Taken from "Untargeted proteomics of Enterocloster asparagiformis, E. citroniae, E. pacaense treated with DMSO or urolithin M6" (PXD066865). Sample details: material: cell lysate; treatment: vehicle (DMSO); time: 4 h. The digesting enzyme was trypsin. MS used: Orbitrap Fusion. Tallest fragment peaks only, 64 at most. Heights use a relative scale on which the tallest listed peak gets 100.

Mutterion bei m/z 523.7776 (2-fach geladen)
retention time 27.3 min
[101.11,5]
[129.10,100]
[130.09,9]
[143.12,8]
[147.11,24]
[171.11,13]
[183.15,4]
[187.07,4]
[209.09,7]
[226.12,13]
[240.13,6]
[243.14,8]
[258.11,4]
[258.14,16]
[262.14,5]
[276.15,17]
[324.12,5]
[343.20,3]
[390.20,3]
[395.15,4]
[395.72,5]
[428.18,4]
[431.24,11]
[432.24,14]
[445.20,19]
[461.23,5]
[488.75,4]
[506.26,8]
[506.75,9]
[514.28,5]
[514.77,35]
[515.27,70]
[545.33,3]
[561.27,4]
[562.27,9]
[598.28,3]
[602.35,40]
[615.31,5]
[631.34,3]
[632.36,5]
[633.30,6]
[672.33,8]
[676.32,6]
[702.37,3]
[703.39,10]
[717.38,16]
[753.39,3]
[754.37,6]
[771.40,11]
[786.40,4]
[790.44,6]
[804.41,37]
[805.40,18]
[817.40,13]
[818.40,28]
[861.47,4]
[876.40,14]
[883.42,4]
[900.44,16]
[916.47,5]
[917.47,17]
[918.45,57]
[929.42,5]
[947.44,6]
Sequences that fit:
1) KNSN[Deamidated]GIGVEK (99%)
PTMs: deamidation on N4
Molecular formula: C43H75N13O17
Calculated mass: 1045.5404 Da
Mass error: +0.2 ppm
Matched intensity: 69%
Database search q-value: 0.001
Residues the ladder does not order: none
Annotation:
* 101.11 = a1
* 129.10 = y1-H2O
* 130.09 = y1-NH3
* 143.12 = GI-CO internal
* 147.11 = y1
* 171.11 = GI internal
* 226.12 = b2-NH3
* 243.14 = b2
* 258.14 = y2-H2O
* 276.15 = y2
* 428.18 = b4-NH3
* 432.24 = y4
* 445.20 = b4
* 514.77 = p-H2O(2+)
* 515.27 = p-NH3(2+)
* 545.33 = y5
* 598.28 = b6-NH3
* 602.35 = y6
* 615.31 = b6
* 672.33 = b7
* 717.38 = y7
* 753.39 = b8-H2O
* 754.37 = b8-NH3
* 771.40 = b8
* 786.40 = y8-H2O
* 804.41 = y8
* 883.42 = b9-NH3
* 900.44 = b9
* 918.45 = y9